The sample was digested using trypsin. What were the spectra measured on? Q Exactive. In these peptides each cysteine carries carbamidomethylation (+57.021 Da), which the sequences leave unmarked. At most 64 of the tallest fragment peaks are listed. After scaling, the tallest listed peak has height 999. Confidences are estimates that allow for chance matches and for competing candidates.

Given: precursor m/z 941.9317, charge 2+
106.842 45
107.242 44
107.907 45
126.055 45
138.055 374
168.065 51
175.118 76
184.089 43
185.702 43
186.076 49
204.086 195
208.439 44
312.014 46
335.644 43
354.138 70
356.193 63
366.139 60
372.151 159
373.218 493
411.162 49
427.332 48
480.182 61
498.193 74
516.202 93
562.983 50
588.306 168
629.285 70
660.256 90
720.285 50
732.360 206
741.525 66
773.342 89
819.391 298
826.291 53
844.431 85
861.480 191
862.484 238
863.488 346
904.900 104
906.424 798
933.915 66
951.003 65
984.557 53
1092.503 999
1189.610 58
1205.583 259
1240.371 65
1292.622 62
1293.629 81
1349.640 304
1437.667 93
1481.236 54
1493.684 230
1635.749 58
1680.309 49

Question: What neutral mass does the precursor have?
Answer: 1881.849 Da = 2 × (m/z − 1.00728).

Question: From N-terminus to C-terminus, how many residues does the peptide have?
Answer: 20 residues long.

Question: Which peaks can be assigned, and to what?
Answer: y1 +R (175.118) | y3 +PT (373.218) | y5 +SQ (588.306) | y7 +GS (732.360) | y8 +S (819.391) | y9 +S (906.424) | y10 +W (1092.503) | y11 +I (1205.583) | y12 +S (1292.622) | y13 +G (1349.640) | y15 +GS (1493.684) | y3-NH3 (356.193) | y19-NH3^2 (904.900) | b5-H2O (372.151) | b7-H2O (516.202) | b9-H2O (660.256) | b10-H2O (773.342) | y12 M+1 (1293.629)

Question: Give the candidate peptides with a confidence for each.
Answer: GSSGTGSGSIWSSGSSQPTR (prob. 0.99)

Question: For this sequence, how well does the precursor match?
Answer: That is an error of +1.9 ppm, since the calculated m/z is 941.9299.